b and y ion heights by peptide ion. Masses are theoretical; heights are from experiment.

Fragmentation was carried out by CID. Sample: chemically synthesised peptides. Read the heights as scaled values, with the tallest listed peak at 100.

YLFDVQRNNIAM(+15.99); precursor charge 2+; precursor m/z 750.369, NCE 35
    (237.09) 30 = y(2)
    (277.15) 8 = b(2)
    (350.17) 6 = y(3)
    (424.22) 3 = b(3)
    (464.22) 3 = y(4)
    (539.25) 11 = b(4)
    (575.79) 10 = b(9)^2
    (578.26) 11 = y(5)
    (612.30) 31 = y(10)^2
    (632.33) 20 = b(10)^2
    (638.32) 17 = b(5)
    (667.85) 41 = b(11)^2
    (668.84) 5 = y(11)^2
    (734.36) 29 = y(6)
    (766.38) 7 = b(6)
    (862.42) 40 = y(7)
    (922.48) 18 = b(7)
    (961.49) 14 = y(8)
    (1036.52) 10 = b(8)
    (1076.52) 17 = y(9)
    (1150.56) 16 = b(9)
    (1223.58) 11 = y(10)
    (1263.65) 100 = b(10)
    (1334.69) 38 = b(11)
    (1336.67) 1 = y(11)

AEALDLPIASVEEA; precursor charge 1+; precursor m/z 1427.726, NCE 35
    (500.24) 2 = b(5)
    (534.24) 2 = y(5)
    (605.28) 3 = y(6)
    (613.32) 10 = b(6)
    (710.37) 11 = b(7)
    (815.41) 100 = y(8)
    (823.46) 24 = b(8)
    (894.49) 44 = b(9)
    (928.50) 20 = y(9)
    (981.53) 25 = b(10)
    (1043.53) 3 = y(10)
    (1080.59) 37 = b(11)
    (1156.61) 6 = y(11)
    (1209.64) 41 = b(12)
    (1227.65) 8 = y(12)
    (1338.68) 71 = b(13)

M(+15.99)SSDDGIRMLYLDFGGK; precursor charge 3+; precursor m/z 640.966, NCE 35
    (235.07) 8 = b(2)
    (261.16) 8 = y(3)
    (400.20) 7 = y(7)^2
    (408.22) 51 = y(4)
    (437.13) 5 = b(4)
    (439.69) 7 = b(8)^2
    (456.74) 2 = y(8)^2
    (505.21) 12 = b(9)^2
    (522.27) 2 = y(9)^2
    (523.25) 14 = y(5)
    (552.16) 7 = b(5)
    (561.75) 12 = b(10)^2
    (600.32) 12 = y(10)^2
    (609.18) 3 = b(6)
    (636.34) 3 = y(6)
    (656.86) 5 = y(11)^2
    (685.37) 54 = y(12)^2
    (699.82) 2 = b(12)^2
    (722.27) 3 = b(7)
    (742.88) 36 = y(13)^2
    (757.34) 7 = b(13)^2
    (799.40) 51 = y(7)
    (800.40) 61 = y(14)^2
    (830.87) 39 = b(14)^2
    (843.91) 100 = y(15)^2
    (878.37) 12 = b(8)
    (887.89) 42 = b(16)^2
    (912.48) 5 = y(8)
    (1009.41) 2 = b(9)
    (1043.52) 3 = y(9)
    (1122.49) 3 = b(10)

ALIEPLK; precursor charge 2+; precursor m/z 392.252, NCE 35
    (185.13) 30 = b(2)
    (298.21) 4 = b(3)
    (300.19) 3 = y(5)^2
    (357.25) 5 = y(3)
    (427.26) 2 = b(4)
    (486.29) 11 = y(4)
    (599.38) 100 = y(5)
    (637.39) 2 = b(6)

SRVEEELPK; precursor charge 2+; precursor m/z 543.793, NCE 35
    (244.14) 35 = b(2)
    (357.25) 11 = y(3)
    (422.21) 1 = b(7)^2
    (470.74) 2 = b(8)^2
    (472.25) 6 = b(4)
    (486.29) 12 = y(4)
    (601.29) 16 = b(5)
    (615.33) 5 = y(5)
    (730.34) 36 = b(6)
    (744.38) 2 = y(6)
    (843.42) 100 = b(7)

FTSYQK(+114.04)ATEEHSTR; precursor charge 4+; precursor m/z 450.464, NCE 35
    (249.12) 9 = b(2)
    (250.63) 3 = y(4)^2
    (315.15) 6 = y(5)^2
    (363.20) 3 = y(3)
    (379.68) 2 = y(6)^2
    (391.53) 15 = y(9)^3
    (430.20) 23 = y(7)^2
    (435.21) 7 = b(6)^2
    (465.72) 24 = y(8)^2
    (470.73) 2 = b(7)^2
    (479.55) 5 = b(11)^3
    (488.57) 6 = y(11)^3
    (499.22) 4 = b(4)
    (500.26) 2 = y(4)
    (517.58) 100 = y(12)^3
    (551.26) 35 = y(13)^3
    (586.79) 11 = y(9)^2
    (627.28) 2 = b(5)
    (650.30) 3 = b(10)^2

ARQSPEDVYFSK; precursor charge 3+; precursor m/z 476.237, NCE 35
    (222.12) 2 = b(4)^2
    (228.15) 4 = b(2)
    (234.14) 4 = y(2)
    (270.65) 15 = b(5)^2
    (272.64) 6 = y(4)^2
    (322.18) 12 = y(5)^2
    (335.17) 69 = b(6)^2
    (356.20) 3 = b(3)
    (379.69) 20 = y(6)^2
    (381.21) 24 = y(3)
    (392.68) 46 = b(7)^2
    (442.22) 96 = b(8)^2
    (443.24) 31 = b(4)
    (444.21) 9 = y(7)^2
    (492.74) 27 = y(8)^2
    (523.75) 21 = b(9)^2
    (536.25) 2 = y(9)^2
    (540.29) 1 = b(5)
    (544.28) 100 = y(4)
    (597.28) 7 = b(10)^2
    (640.80) 3 = b(11)^2
    (643.34) 26 = y(5)
    (669.33) 20 = b(6)
    (758.37) 59 = y(6)
    (784.36) 14 = b(7)
    (883.43) 4 = b(8)
    (887.41) 5 = y(7)
    (984.47) 2 = y(8)